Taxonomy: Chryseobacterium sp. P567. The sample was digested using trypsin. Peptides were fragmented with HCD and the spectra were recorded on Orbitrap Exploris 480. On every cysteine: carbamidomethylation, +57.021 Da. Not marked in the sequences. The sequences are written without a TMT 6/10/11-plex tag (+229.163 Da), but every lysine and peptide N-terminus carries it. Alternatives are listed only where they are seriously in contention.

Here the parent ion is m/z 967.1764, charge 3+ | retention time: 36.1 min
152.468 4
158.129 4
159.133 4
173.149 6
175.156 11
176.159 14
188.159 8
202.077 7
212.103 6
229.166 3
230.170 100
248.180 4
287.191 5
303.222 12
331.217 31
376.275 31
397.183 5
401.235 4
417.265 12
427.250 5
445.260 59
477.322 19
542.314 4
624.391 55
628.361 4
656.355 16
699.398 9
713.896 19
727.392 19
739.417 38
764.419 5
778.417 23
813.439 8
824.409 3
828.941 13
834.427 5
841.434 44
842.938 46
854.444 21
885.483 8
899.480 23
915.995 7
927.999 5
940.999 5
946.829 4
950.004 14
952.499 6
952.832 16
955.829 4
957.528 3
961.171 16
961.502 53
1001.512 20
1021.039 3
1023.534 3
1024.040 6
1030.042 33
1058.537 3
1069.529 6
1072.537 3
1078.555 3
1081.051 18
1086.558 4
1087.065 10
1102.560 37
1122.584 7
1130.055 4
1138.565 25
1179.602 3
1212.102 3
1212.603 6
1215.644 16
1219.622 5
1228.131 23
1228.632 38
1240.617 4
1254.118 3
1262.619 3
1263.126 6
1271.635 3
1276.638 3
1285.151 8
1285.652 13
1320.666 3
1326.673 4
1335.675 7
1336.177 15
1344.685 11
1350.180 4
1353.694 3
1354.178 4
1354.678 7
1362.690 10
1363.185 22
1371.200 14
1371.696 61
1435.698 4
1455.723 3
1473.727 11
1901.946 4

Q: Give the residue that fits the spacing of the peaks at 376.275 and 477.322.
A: The difference is 101.047, which corresponds to threonine (T), residue mass 101.048.

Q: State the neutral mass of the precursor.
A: From (m/z − 1.00728) × 3 we get 2898.507 Da.

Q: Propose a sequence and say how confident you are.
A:
- TNPNANPMKEEITFDDFTK (99%)

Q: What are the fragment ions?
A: y(1) +K (376.275), y(2) +T (477.322), y(3) +F (624.391), y(4) +D (739.417), y(5) +D (854.444), y(6) +F (1001.512), y(7) +T (1102.560), y(8) +I (1215.644), y(9) +E (1344.685), y(10) +E (1473.727), y(11)^2 +K (915.995), y(13)^2 +PM (1030.042), y(14)^2 +N (1087.065), y(15)^2 +A (1122.584), y(16)^2 +N (1179.602), y(17)^2 +P (1228.131), y(18)^2 +N (1285.151), b(1) +T (331.217), b(2) +N (445.260), b(3) +P (542.314), b(4) +N (656.355), b(5) +A (727.392), b(6) +N (841.434), b(8) +PM (1069.529), b(9)^2 +K (713.896), b(10)^2 +E (778.417), b(11)^2 +E (842.938), b(12)^2 +I (899.480), b(13)^2 +T (950.004), b(14)^2 +F (1023.534), b(15)^2 +D (1081.051), b(16)^2 +D (1138.565), b(17)^2 +F (1212.102), b(18)^2 +T (1262.619), y(9)-H2O (1326.673), y(10)-H2O (1455.723), y(13)-H2O^2 (1021.039), y(14)-NH3^2 (1078.555), y(17)-NH3^2 (1219.622), y(18)-NH3^2 (1276.638), b(2)-H2O (427.250), b(6)-NH3 (824.409), b(11)-NH3^2 (834.427), b(13)-H2O^2 (940.999), b(15)-NH3^2 (1072.537), b(16)-NH3^2 (1130.055), b(18)-NH3^2 (1254.118), a(1) (303.222), a(2) (417.265), a(4) (628.361), a(5) (699.398), a(6) (813.439), prec-H2O^3 (961.171), prec-NH3^3 (961.502), int(NP) (212.103), int(NPNA) (397.183), int(PMKEEI) (957.528), tag ion (230.170), b(14)^2+i (1024.040), b(17)^2+i (1212.603), y(17)^2+i (1228.632), b(18)^2+i (1263.126), y(18)^2+i (1285.652)

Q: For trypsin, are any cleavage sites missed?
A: The sequence shows 1: after K9.

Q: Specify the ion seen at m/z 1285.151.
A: The signal at m/z 1285.151 corresponds to y(18)^2, namely the last 18 residues (NPNANPMKEEITFDDFTK), charge 2+.

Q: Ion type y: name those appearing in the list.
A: y1, y2, y3, y4, y5, y6, y7, y8, y9, y10, y11, y13, y14, y15, y16, y17 and y18.

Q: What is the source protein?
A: Methionine--tRNA ligase (metG, A0AAD0YSA4, Chryseobacterium indologenes), residues 568 to 586.